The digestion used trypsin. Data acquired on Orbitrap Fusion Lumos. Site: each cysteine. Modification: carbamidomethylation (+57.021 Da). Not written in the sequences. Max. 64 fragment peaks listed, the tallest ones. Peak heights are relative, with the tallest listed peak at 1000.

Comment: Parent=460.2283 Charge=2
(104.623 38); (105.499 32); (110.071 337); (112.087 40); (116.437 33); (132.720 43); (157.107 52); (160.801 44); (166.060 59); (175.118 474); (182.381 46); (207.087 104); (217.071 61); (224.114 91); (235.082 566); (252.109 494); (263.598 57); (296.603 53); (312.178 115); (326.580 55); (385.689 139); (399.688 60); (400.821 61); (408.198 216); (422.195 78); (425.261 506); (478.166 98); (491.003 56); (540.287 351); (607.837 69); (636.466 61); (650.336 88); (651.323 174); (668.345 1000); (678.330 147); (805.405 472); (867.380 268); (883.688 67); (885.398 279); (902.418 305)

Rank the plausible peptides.
NHQDLHR (99%)

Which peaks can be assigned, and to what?
175.118 = y1 +R, 312.178 = y2 +H, 425.261 = y3 +L, 540.287 = y4 +D, 668.345 = y5 +Q, 805.405 = y6 +H, 252.109 = b2 +NH, 157.107 = y1-H2O, 650.336 = y5-H2O, 651.323 = y5-NH3, 235.082 = b2-NH3, 478.166 = b4-NH3, 224.114 = a2, 110.071 = imm H, 112.087 = imm R-NH3

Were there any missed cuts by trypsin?
No site was missed.

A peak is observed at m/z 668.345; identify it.
The peak at m/z 668.345 is y5: the last 5 residues (QDLHR), charge 1+.

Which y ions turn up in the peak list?
y1, y2, y3, y4, y5 and y6.